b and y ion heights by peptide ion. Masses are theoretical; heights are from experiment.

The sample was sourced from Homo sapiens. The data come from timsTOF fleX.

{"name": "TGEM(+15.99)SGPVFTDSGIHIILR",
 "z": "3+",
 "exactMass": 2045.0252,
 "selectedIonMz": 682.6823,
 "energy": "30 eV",
 "moz": [288.119, 326.219, 401.287, 435.154, 454.787, 514.371, 522.186, 562.825, 579.208, 636.359, 651.430, 676.261, 685.893, 734.420, 762.930, 764.514, 775.329, 806.446, 821.536, 879.964, 908.568, 922.398, 936.464, 1023.595, 1124.642, 1138.472, 1271.711],
 "intensity": [29, 5, 23, 31, 45, 5, 14, 34, 15, 45, 31, 26, 20, 43, 33, 26, 39, 100, 20, 42, 29, 28, 35, 30, 29, 19, 5],
 "ion": ["b3", "y5 2+", "y3", "b4", "y8 2+", "y4", "b5", "y10 2+", "b6", "y11 2+", "y5", "b7", "y12 2+", "y13 2+", "y14 2+", "y6", "b8", "y15 2+", "y7", "y16 2+", "y8", "b9", "b18 2+", "y9", "y10", "b11", "y11"]}

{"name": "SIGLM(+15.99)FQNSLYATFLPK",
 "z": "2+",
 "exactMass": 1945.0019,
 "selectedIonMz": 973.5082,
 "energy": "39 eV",
 "moz": [357.250, 371.229, 518.264, 605.366, 665.333, 676.403, 793.391, 839.466, 907.434, 952.550, 994.466, 1039.582, 1107.550, 1153.625, 1281.684, 1428.752],
 "intensity": [100, 62, 50, 65, 58, 71, 65, 18, 15, 26, 17, 91, 27, 40, 12, 69],
 "ion": ["y3", "b4", "b5", "y5", "b6", "y6", "b7", "y7", "b8", "y8", "b9", "y9", "b10", "y10", "y11", "y12"]}

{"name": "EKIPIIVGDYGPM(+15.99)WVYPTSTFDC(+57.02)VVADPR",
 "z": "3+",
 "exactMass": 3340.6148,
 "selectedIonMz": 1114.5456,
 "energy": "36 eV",
 "moz": [581.366, 694.450, 732.843, 793.518, 814.375, 857.947, 939.479, 1486.204],
 "intensity": [27, 44, 65, 23, 63, 31, 100, 65],
 "ion": ["b5", "b6", "y13 2+", "b7", "y14 2+", "b15 2+", "b16 2+", "y26 2+"]}

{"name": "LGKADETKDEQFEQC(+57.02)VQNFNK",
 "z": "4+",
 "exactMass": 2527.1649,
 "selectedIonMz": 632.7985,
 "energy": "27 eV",
 "moz": [522.267, 608.296, 650.326, 681.830, 746.352, 749.394, 890.396, 909.425, 958.484],
 "intensity": [54, 96, 84, 59, 100, 60, 70, 73, 33],
 "ion": ["y4", "b11 2+", "y5", "b12 2+", "b13 2+", "y6", "b15 2+", "y7", "b9"]}

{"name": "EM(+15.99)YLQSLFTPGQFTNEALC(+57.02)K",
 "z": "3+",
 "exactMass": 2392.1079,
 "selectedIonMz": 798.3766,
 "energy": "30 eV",
 "moz": [418.203, 420.228, 491.737, 632.803, 681.291, 683.327, 734.350, 768.323, 813.403, 835.398, 856.919, 881.407, 982.466, 1028.476, 1129.523, 1167.546, 1264.599, 1283.598],
 "intensity": [60, 25, 48, 100, 33, 33, 19, 28, 41, 14, 31, 31, 12, 26, 28, 18, 20, 6],
 "ion": ["y7 2+", "y3", "y8 2+", "y11 2+", "b5", "y12 2+", "y6", "b6", "y14 2+", "y7", "y15 2+", "b7", "y8", "b8", "b9", "y10", "y11", "b11"]}

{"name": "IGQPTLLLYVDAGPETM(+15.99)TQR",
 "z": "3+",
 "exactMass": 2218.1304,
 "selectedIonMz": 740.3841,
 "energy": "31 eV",
 "moz": [404.225, 468.216, 497.272, 551.261, 561.248, 610.356, 610.782, 652.308, 723.440, 781.351, 836.524, 878.404, 935.425, 960.990, 999.587, 1006.462, 1098.656, 1121.489, 1213.683, 1220.558],
 "intensity": [63, 87, 35, 55, 95, 60, 72, 74, 49, 44, 53, 32, 100, 94, 60, 38, 29, 63, 29, 36],
 "ion": ["y3", "y8 2+", "b5", "y4", "y10 2+", "b6", "y11 2+", "y5", "b7", "y6", "b8", "y7", "y8", "y17 2+", "b9", "y9", "b10", "y10", "b11", "y11"]}

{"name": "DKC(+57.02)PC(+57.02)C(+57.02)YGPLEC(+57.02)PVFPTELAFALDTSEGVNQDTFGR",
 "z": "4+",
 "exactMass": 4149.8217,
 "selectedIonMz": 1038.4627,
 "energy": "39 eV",
 "moz": [379.209, 480.257, 595.283, 626.251, 655.802, 661.243, 723.342, 769.858, 770.788, 805.376, 837.385, 868.849, 936.453, 942.383, 984.337, 993.475, 1041.359, 1041.433, 1105.954, 1122.517, 1134.543, 1198.015, 1208.077, 1209.549, 1257.611, 1271.549, 1306.137, 1310.597, 1363.610, 1380.538, 1421.123, 1540.569, 1609.745],
 "intensity": [24, 38, 8, 39, 21, 8, 67, 57, 100, 55, 64, 46, 19, 50, 26, 58, 39, 34, 35, 39, 31, 51, 48, 48, 44, 36, 54, 29, 67, 32, 38, 32, 8],
 "ion": ["y3", "y4", "y5", "b10 2+", "y12 2+", "b5", "y6", "y14 2+", "b12 2+", "y15 2+", "y7", "b14 2+", "y8", "b15 2+", "b7", "y9", "b8", "b17 2+", "b18 2+", "y10", "y21 2+", "b20 2+", "y22 2+", "y11", "y23 2+", "b21 2+", "y24 2+", "y12", "b23 2+", "b11", "b24 2+", "b12", "y15"]}

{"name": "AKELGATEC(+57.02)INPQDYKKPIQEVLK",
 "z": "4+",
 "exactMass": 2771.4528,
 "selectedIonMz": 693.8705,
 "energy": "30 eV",
 "moz": [442.266, 480.726, 499.287, 537.268, 793.451, 800.415, 826.503, 850.473, 907.015, 954.598, 960.445, 987.030, 1051.551, 1073.530, 1166.104, 1187.573],
 "intensity": [39, 31, 35, 44, 100, 41, 44, 85, 30, 34, 16, 53, 57, 78, 11, 28],
 "ion": ["b4", "b9 2+", "b5", "b10 2+", "y13 2+", "b8", "y7", "y14 2+", "y15 2+", "y8", "b9", "y16 2+", "y17 2+", "b10", "y20 2+", "b11"]}

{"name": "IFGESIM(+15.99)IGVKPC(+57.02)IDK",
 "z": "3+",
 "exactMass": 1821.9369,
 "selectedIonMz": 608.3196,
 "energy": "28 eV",
 "moz": [515.292, 534.256, 588.809, 632.307, 645.351, 647.340, 688.867, 753.389, 781.899, 855.434, 916.492, 1029.576, 1176.612],
 "intensity": [77, 27, 59, 37, 29, 50, 29, 64, 100, 71, 32, 28, 30],
 "ion": ["y9 2+", "b5", "y10 2+", "y5", "y11 2+", "b6", "y12 2+", "y13 2+", "y14 2+", "y15 2+", "y8", "y9", "y10"]}

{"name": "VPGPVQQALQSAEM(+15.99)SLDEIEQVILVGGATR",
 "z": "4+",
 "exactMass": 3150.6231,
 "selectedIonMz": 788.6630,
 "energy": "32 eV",
 "moz": [461.247, 673.399, 786.483, 885.552, 890.509, 1013.610],
 "intensity": [100, 13, 57, 45, 79, 68],
 "ion": ["y5", "y7", "y8", "y9", "b9", "y10"]}

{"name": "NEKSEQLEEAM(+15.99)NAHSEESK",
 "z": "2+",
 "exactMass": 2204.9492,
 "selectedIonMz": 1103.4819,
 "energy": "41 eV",
 "moz": [829.405, 958.448, 1087.490, 1119.474, 1248.516, 1490.643],
 "intensity": [100, 85, 59, 100, 64, 75],
 "ion": ["b7", "b8", "b9", "y10", "y11", "y13"]}

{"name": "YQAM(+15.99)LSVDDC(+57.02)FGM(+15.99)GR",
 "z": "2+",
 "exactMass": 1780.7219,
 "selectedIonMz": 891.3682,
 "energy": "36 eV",
 "moz": [363.166, 436.197, 510.202, 583.266, 623.286, 710.318, 743.296, 809.386, 858.323, 973.350, 1039.440, 1072.419, 1159.451, 1346.539, 1403.561, 1419.570],
 "intensity": [100, 58, 52, 54, 73, 44, 10, 49, 51, 79, 47, 52, 38, 23, 47, 35],
 "ion": ["b3", "y4", "b4", "y5", "b5", "b6", "y6", "b7", "y7", "y8", "b9", "y9", "y10", "b11", "b12", "y12"]}